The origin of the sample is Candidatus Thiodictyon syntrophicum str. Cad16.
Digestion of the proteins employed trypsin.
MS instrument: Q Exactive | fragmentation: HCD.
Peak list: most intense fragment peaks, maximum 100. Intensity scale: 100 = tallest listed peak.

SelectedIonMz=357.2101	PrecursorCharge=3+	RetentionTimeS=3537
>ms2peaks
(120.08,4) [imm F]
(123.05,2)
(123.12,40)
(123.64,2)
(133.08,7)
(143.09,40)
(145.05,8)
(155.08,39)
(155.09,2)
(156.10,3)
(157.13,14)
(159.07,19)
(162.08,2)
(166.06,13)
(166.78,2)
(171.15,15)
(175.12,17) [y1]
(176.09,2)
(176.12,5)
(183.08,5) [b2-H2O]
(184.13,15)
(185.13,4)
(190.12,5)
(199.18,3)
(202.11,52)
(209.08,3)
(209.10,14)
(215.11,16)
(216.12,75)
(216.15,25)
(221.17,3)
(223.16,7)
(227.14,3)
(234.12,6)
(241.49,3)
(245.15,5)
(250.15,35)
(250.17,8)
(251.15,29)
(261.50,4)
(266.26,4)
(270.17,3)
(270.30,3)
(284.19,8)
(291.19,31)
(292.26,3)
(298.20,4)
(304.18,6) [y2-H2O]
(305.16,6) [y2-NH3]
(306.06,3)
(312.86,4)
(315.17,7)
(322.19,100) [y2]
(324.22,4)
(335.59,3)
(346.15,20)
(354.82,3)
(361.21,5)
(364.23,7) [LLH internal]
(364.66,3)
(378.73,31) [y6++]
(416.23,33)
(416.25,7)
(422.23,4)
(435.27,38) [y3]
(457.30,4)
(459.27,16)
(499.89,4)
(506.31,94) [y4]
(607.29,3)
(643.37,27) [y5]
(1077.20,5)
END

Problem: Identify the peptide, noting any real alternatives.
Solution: EALLHALFR
Certainty: 0.99

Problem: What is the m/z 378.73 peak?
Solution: The signal at m/z 378.73 corresponds to y6++, namely the last 6 residues (LHALFR), charge 2+.